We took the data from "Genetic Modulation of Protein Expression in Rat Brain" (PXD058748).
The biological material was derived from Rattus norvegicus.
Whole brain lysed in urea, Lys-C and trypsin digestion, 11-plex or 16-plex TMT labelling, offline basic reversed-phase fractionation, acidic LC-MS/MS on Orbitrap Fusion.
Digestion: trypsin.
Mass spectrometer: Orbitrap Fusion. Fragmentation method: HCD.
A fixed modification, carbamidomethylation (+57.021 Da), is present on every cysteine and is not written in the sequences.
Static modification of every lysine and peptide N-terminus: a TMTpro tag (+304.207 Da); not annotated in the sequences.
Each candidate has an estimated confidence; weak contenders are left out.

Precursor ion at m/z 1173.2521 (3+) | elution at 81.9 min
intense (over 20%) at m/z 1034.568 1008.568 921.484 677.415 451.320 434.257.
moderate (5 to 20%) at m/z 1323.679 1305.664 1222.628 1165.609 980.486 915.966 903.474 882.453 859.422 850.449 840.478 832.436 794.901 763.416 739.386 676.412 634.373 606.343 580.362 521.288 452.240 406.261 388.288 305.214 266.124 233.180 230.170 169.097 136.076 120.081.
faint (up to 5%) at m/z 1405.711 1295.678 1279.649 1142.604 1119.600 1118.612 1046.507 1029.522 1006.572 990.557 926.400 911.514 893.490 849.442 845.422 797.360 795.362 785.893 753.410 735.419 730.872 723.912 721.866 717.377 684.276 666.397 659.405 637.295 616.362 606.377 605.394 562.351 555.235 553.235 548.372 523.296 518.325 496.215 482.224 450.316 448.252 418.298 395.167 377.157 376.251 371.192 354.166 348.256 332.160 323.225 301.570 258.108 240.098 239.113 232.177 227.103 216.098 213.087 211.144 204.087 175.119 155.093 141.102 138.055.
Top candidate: ESLESALMGTHQELEMFGSQPAYPEK, probability 0.99
Calculated mass: 3516.7402 Da; Precursor mass error: -1.6 ppm; Explained intensity: 77%; Backbone bonds with an ion: 21 of 25; Source protein: Pleckstrin homology domain containing A6 (Plekha6, A0A8I6AI30); Species: Rattus norvegicus; Order not shown by the fragments: M16-Q20
Annotation:
120.081,imm(F)
136.076,imm(Y)
141.102,internal PA-CO
169.097,internal PA
216.098,internal SQ
227.103,internal PE
239.113,internal TH
240.098,internal QE-H2O
258.108,internal QE
266.124,internal HQ
305.214,tag ion
332.160,internal PAY
371.192,internal QEL
377.157,internal HQE-H2O
395.167,internal HQE
406.261,a1
434.257,b1
451.320,y1
496.215,internal THQE
521.288,b2
562.351,y2-H2O
580.362,y2
606.377,a3
616.362,b3-H2O
634.373,b3
659.405,y3-H2O
677.415,y3
721.866,b11-H2O 2+
730.872,b11 2+
735.419,a4
763.416,b4
785.893,b12-H2O 2+
794.901,b12 2+
832.436,b5-H2O
840.478,y4
850.449,b5
859.422,b13 2+
893.490,a6
903.474,b6-H2O
911.514,y5
915.966,b14 2+
921.484,b6
980.486,b15 2+
990.557,y6-H2O
1006.572,a7
1008.568,y6
1034.568,b7
1118.612,y7-H2O
1119.600,y7-NH3
1165.609,b8
1222.628,b9
1295.678,a10
1305.664,b10-H2O
1323.679,b10